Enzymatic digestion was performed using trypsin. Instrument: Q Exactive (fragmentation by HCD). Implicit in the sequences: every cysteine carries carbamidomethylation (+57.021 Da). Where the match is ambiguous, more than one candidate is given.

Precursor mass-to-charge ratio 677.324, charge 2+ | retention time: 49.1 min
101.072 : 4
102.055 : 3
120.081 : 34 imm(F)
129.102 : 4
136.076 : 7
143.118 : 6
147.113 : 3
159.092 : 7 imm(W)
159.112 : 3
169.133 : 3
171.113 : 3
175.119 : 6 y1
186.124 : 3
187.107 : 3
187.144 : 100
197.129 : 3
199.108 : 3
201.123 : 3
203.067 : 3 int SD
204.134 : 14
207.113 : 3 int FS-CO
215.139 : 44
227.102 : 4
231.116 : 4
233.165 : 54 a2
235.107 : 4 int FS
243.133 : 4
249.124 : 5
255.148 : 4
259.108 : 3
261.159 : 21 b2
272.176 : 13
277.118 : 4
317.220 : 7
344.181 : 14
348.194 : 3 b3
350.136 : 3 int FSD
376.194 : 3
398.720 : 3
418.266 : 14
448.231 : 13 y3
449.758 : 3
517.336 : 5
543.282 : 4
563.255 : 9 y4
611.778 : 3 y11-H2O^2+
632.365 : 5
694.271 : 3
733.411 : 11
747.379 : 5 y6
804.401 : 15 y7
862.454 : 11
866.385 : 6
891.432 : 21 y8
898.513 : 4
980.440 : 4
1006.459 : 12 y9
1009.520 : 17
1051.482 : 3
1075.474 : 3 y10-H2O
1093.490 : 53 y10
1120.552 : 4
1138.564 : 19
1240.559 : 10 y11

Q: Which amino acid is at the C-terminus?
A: Arginine [R].

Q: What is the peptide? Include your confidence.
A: IFSDSGALDSWR (prob. 99%)
Likely interfering peptide: TLEFETDVTIGK (2+), giving y1 147.113, y2 204.134, b2 215.139, y3 317.220, b3 344.181, y4 418.266, y5 517.336, y6 632.365, y7 733.411, y8 862.454, y9 1009.520, y10 1138.564